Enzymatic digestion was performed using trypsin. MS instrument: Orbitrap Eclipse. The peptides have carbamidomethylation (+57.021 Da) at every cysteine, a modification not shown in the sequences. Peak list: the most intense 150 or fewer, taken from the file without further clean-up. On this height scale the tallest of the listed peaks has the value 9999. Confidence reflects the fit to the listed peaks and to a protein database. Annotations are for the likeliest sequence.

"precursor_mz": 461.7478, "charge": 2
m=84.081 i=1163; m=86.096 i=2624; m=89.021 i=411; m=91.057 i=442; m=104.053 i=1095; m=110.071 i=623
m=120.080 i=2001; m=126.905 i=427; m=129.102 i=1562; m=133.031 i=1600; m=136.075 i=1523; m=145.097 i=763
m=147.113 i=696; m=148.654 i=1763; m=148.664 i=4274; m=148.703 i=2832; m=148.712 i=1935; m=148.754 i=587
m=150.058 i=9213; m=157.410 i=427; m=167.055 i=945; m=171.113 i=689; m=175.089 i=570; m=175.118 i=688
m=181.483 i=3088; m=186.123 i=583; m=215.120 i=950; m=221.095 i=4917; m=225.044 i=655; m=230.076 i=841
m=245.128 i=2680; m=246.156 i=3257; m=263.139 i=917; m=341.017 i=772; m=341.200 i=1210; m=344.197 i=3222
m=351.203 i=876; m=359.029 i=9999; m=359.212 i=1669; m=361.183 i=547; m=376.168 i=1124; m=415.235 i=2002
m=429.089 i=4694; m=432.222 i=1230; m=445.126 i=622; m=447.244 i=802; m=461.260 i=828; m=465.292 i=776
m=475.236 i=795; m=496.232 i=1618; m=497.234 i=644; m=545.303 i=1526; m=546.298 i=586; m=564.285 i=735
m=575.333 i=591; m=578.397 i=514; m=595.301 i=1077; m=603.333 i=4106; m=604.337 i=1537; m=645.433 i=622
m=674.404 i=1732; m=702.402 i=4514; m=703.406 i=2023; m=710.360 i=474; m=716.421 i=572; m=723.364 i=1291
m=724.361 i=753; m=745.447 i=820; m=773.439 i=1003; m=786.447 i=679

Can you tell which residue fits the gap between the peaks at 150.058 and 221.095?
Measured gap 71.037 versus residue mass 71.037: a match to alanine (A).

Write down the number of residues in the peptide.
8 residues long.

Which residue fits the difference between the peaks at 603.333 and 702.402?
Here the gap is 99.069, a match for valine (V) with its residue mass of 99.068.

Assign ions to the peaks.
84.08 -> Imm-K-NH3, 104.05 -> Imm-M, 120.08 -> Imm-F, 150.06 -> y1+, 221.10 -> y2+, 341.20 -> b3-H2O+, 344.20 -> int(PFV), 359.21 -> b3+, 376.17 -> int(MPF), 415.24 -> int(PFVA), 475.24 -> int(VMPF), 564.29 -> y5+, 603.33 -> b5+, 604.34 -> b5+ isotope, 674.40 -> a6+, 702.40 -> b6+, 703.41 -> b6+ isotope, 745.45 -> a7+, 773.44 -> b7+

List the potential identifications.
KVMPFVAM (fairly high, 95%)

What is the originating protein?
Leucine--tRNA ligase, cytoplasmic (LARS1, Q9P2J5), residues 988 to 995.

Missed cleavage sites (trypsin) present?
Missed cleavage count: 1; located after K1.